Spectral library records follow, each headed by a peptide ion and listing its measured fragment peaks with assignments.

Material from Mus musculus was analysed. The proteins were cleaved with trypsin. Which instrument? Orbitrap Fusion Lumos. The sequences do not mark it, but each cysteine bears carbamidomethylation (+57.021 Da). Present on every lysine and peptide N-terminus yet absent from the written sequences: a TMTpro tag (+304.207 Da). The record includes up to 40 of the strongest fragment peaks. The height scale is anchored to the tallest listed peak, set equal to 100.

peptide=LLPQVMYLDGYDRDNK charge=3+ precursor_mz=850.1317
110.072	12	?
115.087	6	?
120.081	11	?
136.076	19	imm. Y
175.120	11	?
226.120	24	internal-PQ
230.173	33	?
234.184	8	?
235.187	11	?
303.178	20	?
305.215	35	intact tag
325.187	24	internal-PQV
348.273	10	?
388.290	15	?
390.305	29	a_1
418.300	100	b_1
418.753	10	y_4²⁺
451.321	19	y_1
452.319	7	?
456.229	10	internal-PQVM
503.398	7	?
531.384	77	b_2
565.367	9	y_2
586.307	31	y_7²⁺
680.385	13	y_3
682.387	7	?
739.302	12	?
756.504	17	b_4
819.471	7	y_4-NH3
836.489	12	y_4
847.406	8	y_11²⁺
942.453	9	?
1009.508	21	y_14²⁺
1015.492	22	?
1016.481	25	?
1035.608	7	?
1171.617	35	y_7
1196.637	10	?
1399.710	10	y_9
1550.694	7	?
P(correct): 0.99

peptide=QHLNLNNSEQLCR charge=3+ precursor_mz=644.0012
110.072	74	imm. H
155.082	14	?
159.093	9	?
169.134	23	?
173.093	10	?
175.120	18	y_1
230.172	33	?
271.674	17	?
285.671	28	b_2²⁺
305.216	24	intact tag
324.226	15	?
342.212	9	b_3²⁺
373.223	15	?
388.291	10	?
399.234	17	b_4²⁺
433.275	59	b_1
434.260	16	?
436.258	25	?
451.322	100	?
548.371	14	?
550.300	12	?
550.395	26	?
570.335	34	b_2
576.295	10	y_4
635.384	11	?
647.445	27	?
665.327	34	?
704.465	11	?
752.359	15	?
761.487	13	?
792.369	12	y_6
867.380	12	?
906.411	24	y_7
1021.441	25	?
1058.612	9	?
1114.637	11	?
1126.634	25	?
1130.650	28	?
1131.653	74	?
1132.653	91	?
P(correct): 0.99

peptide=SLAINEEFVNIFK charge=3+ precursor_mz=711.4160
101.072	7	?
102.056	16	imm. E
120.081	100	imm. F
120.091	7	?
200.140	7	internal-IN-CO
214.120	7	internal-VN
228.135	15	internal-IN
230.172	13	?
244.094	16	internal-NE
305.215	15	intact tag
373.139	6	internal-NEE
388.291	6	?
392.250	15	b_1
402.253	7	?
451.320	53	y_1
466.775	20	?
475.326	6	?
505.336	16	b_2
532.347	8	?
555.312	12	?
576.369	78	b_3
597.404	6	?
598.390	64	y_2
603.384	8	?
617.437	5	?
647.371	10	?
677.393	6	?
689.454	63	b_4
694.419	8	?
702.450	6	?
718.410	14	?
719.402	8	?
762.413	5	?
789.444	9	?
803.498	22	b_5
815.539	11	?
825.519	9	y_4
858.438	7	?
932.540	12	b_6
1061.580	23	b_7
P(correct): 0.99